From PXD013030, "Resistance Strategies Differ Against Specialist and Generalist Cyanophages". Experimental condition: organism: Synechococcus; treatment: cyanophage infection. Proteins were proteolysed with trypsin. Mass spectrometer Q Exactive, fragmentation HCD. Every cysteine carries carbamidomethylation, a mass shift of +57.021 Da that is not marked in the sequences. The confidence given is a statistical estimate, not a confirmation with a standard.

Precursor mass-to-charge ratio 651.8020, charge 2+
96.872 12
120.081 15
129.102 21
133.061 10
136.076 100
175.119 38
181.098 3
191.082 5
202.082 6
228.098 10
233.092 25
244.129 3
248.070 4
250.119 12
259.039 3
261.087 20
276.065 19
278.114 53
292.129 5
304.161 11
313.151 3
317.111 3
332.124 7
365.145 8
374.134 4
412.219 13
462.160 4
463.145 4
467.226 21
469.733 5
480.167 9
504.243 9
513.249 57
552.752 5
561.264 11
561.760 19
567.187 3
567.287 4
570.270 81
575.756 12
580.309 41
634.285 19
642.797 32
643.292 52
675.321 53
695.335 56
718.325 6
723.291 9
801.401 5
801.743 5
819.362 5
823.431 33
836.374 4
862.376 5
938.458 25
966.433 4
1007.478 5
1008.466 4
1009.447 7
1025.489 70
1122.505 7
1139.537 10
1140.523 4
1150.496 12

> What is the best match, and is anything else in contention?
YNSDKDLYER, very strong

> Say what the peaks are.
175.119	y1
304.161	y2
467.226	y3
580.309	y4
695.335	y5
823.431	y6
412.219	y6^2
938.458	y7
469.733	y7^2
1025.489	y8
513.249	y8^2
1139.537	y9
570.270	y9^2
278.114	b2
365.145	b3
723.291	b6
836.374	b7
1007.478	y8-18
1008.466	y8-17
504.243	y8-18^2
1122.505	y9-17
561.264	y9-18^2
561.760	y9-17^2
261.087	b2-17
462.160	b4-18
463.145	b4-17
250.119	a2
642.797	p-18^2
643.292	p-17^2
202.082	int. NS
244.129	int. DK
317.111	int. NSD
136.076	immonium Y

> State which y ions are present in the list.
y1, y2, y3, y4, y5, y6, y7, y8 and y9.

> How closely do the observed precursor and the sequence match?
Against the calculated m/z of 651.8017, the error is +0.5 ppm.

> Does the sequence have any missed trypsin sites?
Missed after K5; count 1.